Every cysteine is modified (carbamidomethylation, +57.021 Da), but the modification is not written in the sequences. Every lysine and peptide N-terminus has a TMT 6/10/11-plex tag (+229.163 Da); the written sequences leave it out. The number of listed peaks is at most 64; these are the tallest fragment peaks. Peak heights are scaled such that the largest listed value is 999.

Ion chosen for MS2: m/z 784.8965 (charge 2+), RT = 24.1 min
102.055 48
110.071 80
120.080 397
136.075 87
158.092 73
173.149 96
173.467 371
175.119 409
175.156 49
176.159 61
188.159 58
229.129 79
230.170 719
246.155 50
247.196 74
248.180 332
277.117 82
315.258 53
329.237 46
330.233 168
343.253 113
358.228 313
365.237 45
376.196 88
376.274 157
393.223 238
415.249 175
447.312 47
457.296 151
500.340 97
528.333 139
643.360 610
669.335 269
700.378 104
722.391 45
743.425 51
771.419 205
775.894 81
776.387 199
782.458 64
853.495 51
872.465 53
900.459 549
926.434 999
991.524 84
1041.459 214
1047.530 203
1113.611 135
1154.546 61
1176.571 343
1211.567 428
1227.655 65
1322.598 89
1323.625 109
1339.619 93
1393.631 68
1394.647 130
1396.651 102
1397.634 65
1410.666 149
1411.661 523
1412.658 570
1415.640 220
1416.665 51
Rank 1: QGIDGAEFEFAR
Estimated probability: 0.99
PTMs: only the fixed ones
Molecular formula: C67[13C]4H106N17[15N]O22
Theoretical neutral mass: 1567.7834 Da
Intensity explained: 63%
Bonds covered: 11 of 11
Source protein: Putative ER to golgi transport protein (CTHT_0017030, G0S2F3)
Organism: Chaetomium thermophilum
Neutral mass: 1567.778 Da
Peak assignments:
102.055 → imm E
120.080 → imm F
158.092 → y1-17
175.119 → y1
229.129 → y2-17
230.170 → tag ion
246.155 → y2
277.117 → int. EF
330.233 → a1
358.228 → b1
376.196 → y3-17
393.223 → y3
415.249 → b2
500.340 → a3
528.333 → b3
643.360 → b4
669.335 → y5
700.378 → b5
743.425 → a6
771.419 → b6
775.894 → prec-18(2+)
776.387 → prec-17(2+)
872.465 → a7
900.459 → b7
926.434 → y8
1041.459 → y9
1047.530 → b8
1154.546 → y10
1176.571 → b9
1211.567 → y11
Apparently also in the isolation window: LNPYASTFAK, 2+, precursor 785.45. Ions: y1 376.274, y2 447.312, b2 457.296, y5 782.458, y6 853.495, y8 1113.611, y9 1227.655

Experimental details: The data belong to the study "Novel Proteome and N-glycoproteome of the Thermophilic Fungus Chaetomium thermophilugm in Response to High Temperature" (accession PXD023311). The sample originates from Thermochaetoides thermophila. Peptides were generated by digestion with trypsin. Instrument: Q Exactive Plus, HCD.